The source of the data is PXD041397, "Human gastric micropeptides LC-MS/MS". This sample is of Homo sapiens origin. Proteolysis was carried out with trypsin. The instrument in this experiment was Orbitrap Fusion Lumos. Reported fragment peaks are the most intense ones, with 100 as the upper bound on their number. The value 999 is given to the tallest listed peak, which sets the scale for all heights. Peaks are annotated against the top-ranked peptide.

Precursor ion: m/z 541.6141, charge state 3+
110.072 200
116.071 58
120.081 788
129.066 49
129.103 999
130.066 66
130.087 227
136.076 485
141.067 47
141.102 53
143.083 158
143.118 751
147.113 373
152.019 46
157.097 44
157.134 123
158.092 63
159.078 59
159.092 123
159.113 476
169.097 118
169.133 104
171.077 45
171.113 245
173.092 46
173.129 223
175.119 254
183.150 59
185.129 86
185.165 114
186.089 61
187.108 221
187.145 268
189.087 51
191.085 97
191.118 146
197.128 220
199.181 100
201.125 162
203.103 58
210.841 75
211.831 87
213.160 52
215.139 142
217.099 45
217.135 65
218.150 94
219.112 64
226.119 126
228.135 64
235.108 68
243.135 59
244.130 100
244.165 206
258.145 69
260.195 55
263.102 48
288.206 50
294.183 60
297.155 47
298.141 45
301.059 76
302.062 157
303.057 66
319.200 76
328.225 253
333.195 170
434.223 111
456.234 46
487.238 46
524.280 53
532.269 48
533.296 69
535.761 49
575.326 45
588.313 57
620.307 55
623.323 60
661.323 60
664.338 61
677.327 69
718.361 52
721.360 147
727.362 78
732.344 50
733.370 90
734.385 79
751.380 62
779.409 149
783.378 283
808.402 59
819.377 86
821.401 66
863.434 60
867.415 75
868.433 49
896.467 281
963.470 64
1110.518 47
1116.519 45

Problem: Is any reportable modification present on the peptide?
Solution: None.

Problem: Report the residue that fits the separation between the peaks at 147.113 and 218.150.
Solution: A difference of 71.037 is observed; it matches alanine (A), residue mass 71.037.

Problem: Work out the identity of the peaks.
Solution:
- y(1) +K, 147.113
- y(2) +A, 218.150
- y(3) +T, 319.200
- y(4) +D, 434.223
- y(5) +V, 533.296
- y(6) +M, 664.338
- y(7) +G, 721.360
- y(9) +NQ, 963.470
- y(10) +F, 1110.518
- y(12) 2+ +DK, 677.327
- b(2) +GL, 171.113
- y(1)-H2O, 129.103
- y(1)-NH3, 130.087
- y(2)-NH3, 201.125
- y(5)-H2O 2+, 258.145
- y(13)-NH3 2+, 718.361
- a(2), 143.118
- immonium F, 120.081

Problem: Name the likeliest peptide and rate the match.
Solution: GLVDKFNQGMVDTAK
Est. probability: 99%

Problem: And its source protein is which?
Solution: Protein disulfide isomerase CRELD2 (CRELD2, Q6UXH1), residues 36 to 50.